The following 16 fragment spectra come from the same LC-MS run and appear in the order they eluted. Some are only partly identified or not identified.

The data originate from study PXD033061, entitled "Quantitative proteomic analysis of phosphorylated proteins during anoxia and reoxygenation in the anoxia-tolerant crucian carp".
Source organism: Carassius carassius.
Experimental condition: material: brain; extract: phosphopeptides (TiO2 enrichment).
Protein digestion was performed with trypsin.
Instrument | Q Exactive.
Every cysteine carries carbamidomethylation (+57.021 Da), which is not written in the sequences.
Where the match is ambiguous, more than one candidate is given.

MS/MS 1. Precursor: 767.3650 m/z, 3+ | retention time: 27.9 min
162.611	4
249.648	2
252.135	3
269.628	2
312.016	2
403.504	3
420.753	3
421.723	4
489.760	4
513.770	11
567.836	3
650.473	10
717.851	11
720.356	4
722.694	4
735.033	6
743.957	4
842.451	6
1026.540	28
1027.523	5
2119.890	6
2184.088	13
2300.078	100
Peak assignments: 842.45: y7, 421.72: y7++, 1026.54: y9 +PS, 513.77: y9++, 2300.08: prec
Best hit: S(ph)PTSPQKYPAHPSPQNSLQR - outside chance; alternatively SPTS(ph)PQKYPAHPSPQNSLQR - outside chance; alternatively SPTSPQKY(ph)PAHPSPQNSLQR - outside chance
Same sequence; the site is what is uncertain.

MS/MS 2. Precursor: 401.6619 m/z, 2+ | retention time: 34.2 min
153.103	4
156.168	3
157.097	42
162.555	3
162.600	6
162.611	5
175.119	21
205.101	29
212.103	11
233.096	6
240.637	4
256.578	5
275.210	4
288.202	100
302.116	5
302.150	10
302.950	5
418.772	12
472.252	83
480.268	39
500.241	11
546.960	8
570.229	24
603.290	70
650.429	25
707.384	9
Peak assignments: 570.23: y5, 233.10: b2 +TM, 472.25: y5-H3PO4, 603.29: y6-H3PO4, 302.15: y6-H3PO4++, 205.10: a2
Best hit: TMGT(ph)GQK - probable

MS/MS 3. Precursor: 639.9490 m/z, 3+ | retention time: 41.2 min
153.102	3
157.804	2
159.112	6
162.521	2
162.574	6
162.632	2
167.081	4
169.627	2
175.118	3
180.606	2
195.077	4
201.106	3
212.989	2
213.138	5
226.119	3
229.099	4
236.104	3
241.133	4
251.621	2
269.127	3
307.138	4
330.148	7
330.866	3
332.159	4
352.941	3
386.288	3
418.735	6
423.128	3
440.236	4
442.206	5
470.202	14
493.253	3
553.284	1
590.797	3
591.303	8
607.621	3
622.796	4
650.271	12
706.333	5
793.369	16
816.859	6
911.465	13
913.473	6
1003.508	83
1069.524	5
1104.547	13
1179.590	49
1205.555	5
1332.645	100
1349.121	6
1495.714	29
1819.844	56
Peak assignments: 175.12: y1 +R, 440.24: y3 +HQ, 706.33: y5 +EH, 793.37: y6 +S, 1003.51: y8 +PL, 1104.55: y9 +T, 1332.65: y11 +PM, 1495.71: y12 +Y, 423.13: b4, 493.25: y8-H2O++, 201.11: int PM-CO, 229.10: int PM, 330.15: int PMT, 332.16: int PAY
Best hit: SS(ph)PAYPMTPLSEHHQR - favoured; alternatively S(ph)SPAYPMTPLSEHHQR - outside chance
Same sequence; the site is what is uncertain.

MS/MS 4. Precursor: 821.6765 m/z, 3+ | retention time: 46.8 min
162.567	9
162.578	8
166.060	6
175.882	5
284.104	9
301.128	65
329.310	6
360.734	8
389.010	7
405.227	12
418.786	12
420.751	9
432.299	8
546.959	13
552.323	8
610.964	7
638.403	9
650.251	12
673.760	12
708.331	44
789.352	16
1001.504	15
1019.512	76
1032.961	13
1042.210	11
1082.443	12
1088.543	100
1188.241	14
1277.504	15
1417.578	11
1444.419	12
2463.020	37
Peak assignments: 405.23: y3 +VMR, 708.33: y6 +STD, 1019.51: y9 +PTL, 301.13: b2 +YH, 1277.50: b10, 1001.50: y9-H2O, 1088.54: y10-H3PO4, 1032.96: y18-H3PO4++, 673.76: b11-H3PO4++, 2463.02: prec
Best hit: YHCENPTSCKS(ph)PTLSTDVMR - probable

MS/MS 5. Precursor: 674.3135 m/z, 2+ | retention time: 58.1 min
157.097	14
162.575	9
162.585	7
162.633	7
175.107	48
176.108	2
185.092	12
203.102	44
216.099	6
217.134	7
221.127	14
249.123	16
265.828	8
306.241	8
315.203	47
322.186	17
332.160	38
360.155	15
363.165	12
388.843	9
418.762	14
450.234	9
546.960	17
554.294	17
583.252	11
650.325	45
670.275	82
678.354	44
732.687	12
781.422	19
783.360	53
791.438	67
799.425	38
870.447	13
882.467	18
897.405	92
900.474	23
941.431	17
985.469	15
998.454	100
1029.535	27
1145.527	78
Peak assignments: 315.20: y3 +PAK, 583.25: y5 +TS(ph), 670.28: y6 +S, 783.36: y7 +L, 897.41: y8 +N, 998.45: y9 +T, 1145.53: y10 +F, 203.10: b2 +TT, 678.35: b6, 799.43: y8-H3PO4, 900.47: y9-H3PO4, 185.09: b2-H2O, 332.16: b3-H2O, 175.11: a2, 216.10: int TN, 221.13: int TF-CO, 249.12: int TF, 363.17: int FTN
Best hit: TTFTNLSTS(ph)PAK - favoured; alternatively TTFTNLST(ph)SPAK - outside chance
Same sequence; the site is what is uncertain.
Likely also present: IAHVEQIPFDASSLHNNK (3+, m/z 674.01): 322.19: b3, 791.44: b7, 870.45: y8, 985.47: y9

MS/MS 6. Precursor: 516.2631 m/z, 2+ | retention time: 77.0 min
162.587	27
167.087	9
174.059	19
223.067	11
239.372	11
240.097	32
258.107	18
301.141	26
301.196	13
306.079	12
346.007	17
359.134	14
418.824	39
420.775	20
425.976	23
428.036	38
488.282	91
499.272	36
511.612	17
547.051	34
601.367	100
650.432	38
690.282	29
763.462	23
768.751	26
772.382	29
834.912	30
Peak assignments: 488.28: y4, 601.37: y5 +I, 174.06: b1 +(ac)-M
Best hit: (ac)-MEQINNIK - probable

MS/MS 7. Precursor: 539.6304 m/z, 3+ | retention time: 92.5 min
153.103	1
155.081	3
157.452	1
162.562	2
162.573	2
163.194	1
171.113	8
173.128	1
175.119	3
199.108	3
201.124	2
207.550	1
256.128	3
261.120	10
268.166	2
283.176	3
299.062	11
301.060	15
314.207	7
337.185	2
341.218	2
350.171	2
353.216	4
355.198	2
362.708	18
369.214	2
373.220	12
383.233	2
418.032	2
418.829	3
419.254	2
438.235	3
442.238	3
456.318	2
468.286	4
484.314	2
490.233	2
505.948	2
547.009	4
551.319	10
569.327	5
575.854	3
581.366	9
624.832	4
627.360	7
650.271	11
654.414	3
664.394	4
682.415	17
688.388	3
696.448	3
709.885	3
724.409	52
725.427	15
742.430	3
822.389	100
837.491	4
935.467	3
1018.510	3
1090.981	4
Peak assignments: 175.12: y1 +R, 373.22: y3 +PT, 822.39: y7, 935.47: y8 +I, 624.83: y11++ +SLI, 709.89: y13++ +GI, 505.95: y14+++ +P, 199.11: b2 +TP, 256.13: b3 +G, 369.21: b4 +I, 569.33: b6 +SL, 682.42: b7 +I, 442.24: y4-H3PO4, 627.36: y6-H3PO4, 724.41: y7-H3PO4, 362.71: y7-H3PO4++, 837.49: y8-H3PO4, 419.25: y8-H3PO4++, 575.85: y11-H3PO4++, 438.24: b5-H2O, 551.32: b6-H2O, 664.39: b7-H2O, 171.11: a2, 341.22: a4, 654.41: a7, 155.08: int PG, 173.13: int IS-CO, 201.12: int IS, 268.17: int PGI, 283.18: int PGK, 314.21: int ISL, 355.20: int PGIS, 581.37: int PGISLI
Best hit: TPGISLIIPGKS(ph)PTR - secure

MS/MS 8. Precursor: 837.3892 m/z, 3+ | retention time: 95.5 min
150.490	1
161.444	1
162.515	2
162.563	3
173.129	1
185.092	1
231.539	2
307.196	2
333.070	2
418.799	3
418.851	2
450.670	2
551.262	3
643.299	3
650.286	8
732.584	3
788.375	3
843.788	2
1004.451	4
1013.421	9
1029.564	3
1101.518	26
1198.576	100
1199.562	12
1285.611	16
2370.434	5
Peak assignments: 1004.45: y10, 1101.52: y11 +P, 551.26: y11++, 1198.58: y12 +P, 1285.61: y13 +S, 643.30: y13++, 450.67: b8++, 1013.42: b9 +L, 173.13: a2, 185.09: int SP
Best hit: SLSKS(ph)DSDLLVSPPGEEETGLGGR - outside chance; alternatively SLSKSDS(ph)DLLVSPPGEEETGLGGR - outside chance; alternatively SLS(ph)KSDSDLLVSPPGEEETGLGGR - outside chance; alternatively S(ph)LSKSDSDLLVSPPGEEETGLGGR - outside chance
Same sequence; the site is what is uncertain.

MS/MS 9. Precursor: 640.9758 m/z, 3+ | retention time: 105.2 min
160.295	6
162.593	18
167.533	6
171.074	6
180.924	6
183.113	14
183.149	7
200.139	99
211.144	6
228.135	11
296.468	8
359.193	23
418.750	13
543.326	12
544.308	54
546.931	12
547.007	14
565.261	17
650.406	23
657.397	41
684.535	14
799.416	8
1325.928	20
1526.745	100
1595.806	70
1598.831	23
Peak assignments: 359.19: y3 +PDK, 544.31: y5 +GK, 657.40: y6 +I, 228.14: b2 +NL, 1595.81: y15-H3PO4, 200.14: a2, 183.15: int LP-CO, 211.14: int LP
Best hit: NLPS(ph)LGDNEMLIGKPDK - probable

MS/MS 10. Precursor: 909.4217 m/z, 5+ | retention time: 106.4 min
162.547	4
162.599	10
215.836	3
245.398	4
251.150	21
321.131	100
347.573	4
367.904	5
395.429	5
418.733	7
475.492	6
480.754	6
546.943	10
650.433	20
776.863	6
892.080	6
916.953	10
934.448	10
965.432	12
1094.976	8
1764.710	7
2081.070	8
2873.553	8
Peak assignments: 934.45: y8, 776.86: y13++, 965.43: y16++ +PIS(ph), 1094.98: y19++ +STA, 892.08: y23+++, 251.15: b2 +LH
Best hit: LHEGYASASMLEEQAHDKFPLSTAPIS(ph)PQMYVGTQEKDEK - uncertain

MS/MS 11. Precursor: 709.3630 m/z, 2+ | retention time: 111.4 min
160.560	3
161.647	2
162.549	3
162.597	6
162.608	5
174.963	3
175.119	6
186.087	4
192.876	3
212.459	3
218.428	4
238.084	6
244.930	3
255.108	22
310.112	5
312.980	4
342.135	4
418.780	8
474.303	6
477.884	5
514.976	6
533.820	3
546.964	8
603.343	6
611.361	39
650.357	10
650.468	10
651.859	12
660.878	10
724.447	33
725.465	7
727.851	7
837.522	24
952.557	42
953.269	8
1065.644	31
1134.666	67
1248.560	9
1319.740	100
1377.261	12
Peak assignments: 175.12: y1 +R, 474.30: y4 +SIV, 611.36: y5 +H, 724.45: y6 +L, 837.52: y7 +I, 952.56: y8 +D, 1065.64: y9 +I, 186.09: b2 +NA, 1134.67: y10-H3PO4, 255.11: b3-H3PO4
Best hit: NAS(ph)IDILHSIVR - secure

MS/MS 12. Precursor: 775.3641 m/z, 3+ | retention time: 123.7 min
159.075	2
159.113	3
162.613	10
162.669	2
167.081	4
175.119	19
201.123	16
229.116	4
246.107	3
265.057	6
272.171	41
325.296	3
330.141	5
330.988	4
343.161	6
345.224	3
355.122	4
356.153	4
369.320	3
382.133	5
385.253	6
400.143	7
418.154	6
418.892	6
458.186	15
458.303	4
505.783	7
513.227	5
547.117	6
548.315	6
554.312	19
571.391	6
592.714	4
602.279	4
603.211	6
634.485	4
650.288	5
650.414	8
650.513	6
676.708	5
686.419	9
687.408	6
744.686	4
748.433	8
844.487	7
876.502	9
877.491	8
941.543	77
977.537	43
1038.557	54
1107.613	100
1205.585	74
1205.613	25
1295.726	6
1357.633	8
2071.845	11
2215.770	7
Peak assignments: 175.12: y1 +R, 345.22: y3 +GL, 458.30: y4 +L, 571.39: y5 +L, 686.42: y6 +D, 844.49: y8 +SA, 941.54: y9 +P, 1205.59: y11 +PS(ph), 418.15: b5, 602.28: b7 +IA, 505.78: y10-H3PO4++, 1107.61: y11-H3PO4, 554.31: y11-H3PO4++, 400.14: b5-H2O, 513.23: b6-H2O, 159.08: int SA, 201.12: int DL-CO, 229.12: int DL, 246.11: int SSA, 265.06: int PS(ph), 330.14: int AGSN
Best hit: GDSSAIAGSNASTPS(ph)PSADLLGLR - probable

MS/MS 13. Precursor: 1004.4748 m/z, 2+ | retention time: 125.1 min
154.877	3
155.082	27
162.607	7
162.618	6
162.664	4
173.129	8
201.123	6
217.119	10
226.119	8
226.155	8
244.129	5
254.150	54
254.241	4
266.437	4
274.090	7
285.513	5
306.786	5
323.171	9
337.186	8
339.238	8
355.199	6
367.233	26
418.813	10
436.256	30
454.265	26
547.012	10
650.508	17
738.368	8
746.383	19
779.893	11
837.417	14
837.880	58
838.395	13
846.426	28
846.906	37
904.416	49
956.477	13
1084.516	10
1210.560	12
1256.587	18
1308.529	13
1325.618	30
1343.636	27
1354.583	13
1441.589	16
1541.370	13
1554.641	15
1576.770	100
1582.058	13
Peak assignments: 217.12: y2 +TP, 956.48: y9, 1354.58: y13, 1441.59: y14 +S, 904.42: y18++, 201.12: b2 +SL, 355.20: b4 +PG, 454.27: b5 +V, 1256.59: y13-H3PO4, 1343.64: y14-H3PO4, 337.19: b4-H2O, 436.26: b5-H2O, 173.13: a2, 254.15: int PGV, 367.23: int LPGV
Best hit: SLPGVLSGSSS(ph)PHLGTAYTP - uncertain; alternatively SLPGVLSGSS(ph)SPHLGTAYTP - outside chance; alternatively SLPGVLSGS(ph)SSPHLGTAYTP - outside chance
Same sequence; the site is what is uncertain.

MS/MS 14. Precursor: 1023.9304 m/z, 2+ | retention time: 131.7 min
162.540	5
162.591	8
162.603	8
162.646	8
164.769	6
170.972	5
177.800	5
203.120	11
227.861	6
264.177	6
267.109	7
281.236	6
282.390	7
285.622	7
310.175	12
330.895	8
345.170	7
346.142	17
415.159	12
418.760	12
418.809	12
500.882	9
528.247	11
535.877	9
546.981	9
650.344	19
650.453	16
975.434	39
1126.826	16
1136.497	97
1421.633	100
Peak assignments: 310.18: y2 +YK, 1136.50: y9, 1421.63: y12 +PST, 346.14: b3 +VMD, 528.25: b5-H3PO4, 203.12: a2
Best hit: VMDLS(ph)PSTPSMNSYFYK - probable

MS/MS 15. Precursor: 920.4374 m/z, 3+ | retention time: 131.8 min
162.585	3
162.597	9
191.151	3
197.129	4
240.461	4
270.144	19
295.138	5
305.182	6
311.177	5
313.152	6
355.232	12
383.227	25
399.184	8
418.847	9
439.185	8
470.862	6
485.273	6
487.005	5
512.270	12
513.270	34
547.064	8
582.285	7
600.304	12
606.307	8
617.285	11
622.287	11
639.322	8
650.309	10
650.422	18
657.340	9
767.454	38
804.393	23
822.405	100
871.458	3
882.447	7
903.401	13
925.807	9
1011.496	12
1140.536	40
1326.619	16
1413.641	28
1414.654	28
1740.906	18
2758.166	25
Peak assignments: 305.18: y3 +TGK, 606.31: y6 +TAE, 882.45: y8 +YI, 1011.50: y9 +E, 1140.54: y10 +E, 1326.62: y11 +W, 1413.64: y12 +S, 617.29: b11++, 903.40: b8-H2O, 270.14: int TAP, 295.14: int PNT-H2O, 313.15: int PNT, 383.23: int LTAP, 1414.65: y12 isotope
Best hit: RQSLTAPS(ph)PNTISWEEYITAETGK - uncertain; alternatively RQSLT(ph)APSPNTISWEEYITAETGK - outside chance; alternatively RQS(ph)LTAPSPNTISWEEYITAETGK - outside chance
Same sequence; the site is what is uncertain.

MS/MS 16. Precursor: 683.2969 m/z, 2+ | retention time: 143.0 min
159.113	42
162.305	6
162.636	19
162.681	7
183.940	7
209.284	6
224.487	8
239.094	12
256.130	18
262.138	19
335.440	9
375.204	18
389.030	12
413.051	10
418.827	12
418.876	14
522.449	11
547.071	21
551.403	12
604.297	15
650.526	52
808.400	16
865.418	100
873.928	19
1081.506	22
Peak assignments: 262.14: y2 +DK, 604.30: y5 +GWV, 808.40: y7 +GF, 865.42: y8 +G, 1081.51: y10-H3PO4, 256.13: b3-H3PO4, 159.11: a2
Best hit: SVS(ph)FGGFGWVDK - favoured; alternatively S(ph)VSFGGFGWVDK - outside chance
Same sequence; the site is what is uncertain.